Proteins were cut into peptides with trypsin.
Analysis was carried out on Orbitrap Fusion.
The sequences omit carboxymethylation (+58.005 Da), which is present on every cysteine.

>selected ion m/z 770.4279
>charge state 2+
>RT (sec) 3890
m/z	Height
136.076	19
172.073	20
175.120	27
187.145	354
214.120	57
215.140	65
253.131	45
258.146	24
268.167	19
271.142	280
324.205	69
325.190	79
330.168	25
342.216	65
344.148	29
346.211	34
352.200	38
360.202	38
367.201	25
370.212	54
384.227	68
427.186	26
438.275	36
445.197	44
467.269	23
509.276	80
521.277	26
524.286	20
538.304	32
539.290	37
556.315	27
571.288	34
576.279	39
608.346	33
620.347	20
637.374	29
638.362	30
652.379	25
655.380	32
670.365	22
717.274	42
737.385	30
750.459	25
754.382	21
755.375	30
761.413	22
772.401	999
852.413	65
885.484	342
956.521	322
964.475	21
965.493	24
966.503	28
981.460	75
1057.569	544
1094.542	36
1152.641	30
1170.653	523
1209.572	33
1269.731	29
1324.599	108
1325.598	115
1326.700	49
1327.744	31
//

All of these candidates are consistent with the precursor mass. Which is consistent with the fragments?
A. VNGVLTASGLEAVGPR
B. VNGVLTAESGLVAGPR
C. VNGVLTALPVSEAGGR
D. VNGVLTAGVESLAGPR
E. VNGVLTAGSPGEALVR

C

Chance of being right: 0.99
Explained peaks: 172.07 = internal NG, 175.12 = y1, 187.15 = internal LT-CO, 214.12 = b2, 215.14 = internal LT, 253.13 = b3-H2O, 271.14 = b3, 342.22 = a4, 352.20 = b4-H2O, 360.20 = y4, 370.21 = b4, 384.23 = internal NGVL, 576.28 = y6, 637.37 = b7-H2O, 655.38 = b7, 750.46 = b8-H2O, 754.38 = y8-H2O, 755.38 = y8-NH3, 772.40 = y8, 885.48 = y9, 956.52 = y10, 1057.57 = y11, 1152.64 = y12-H2O, 1170.65 = y12, 1269.73 = y13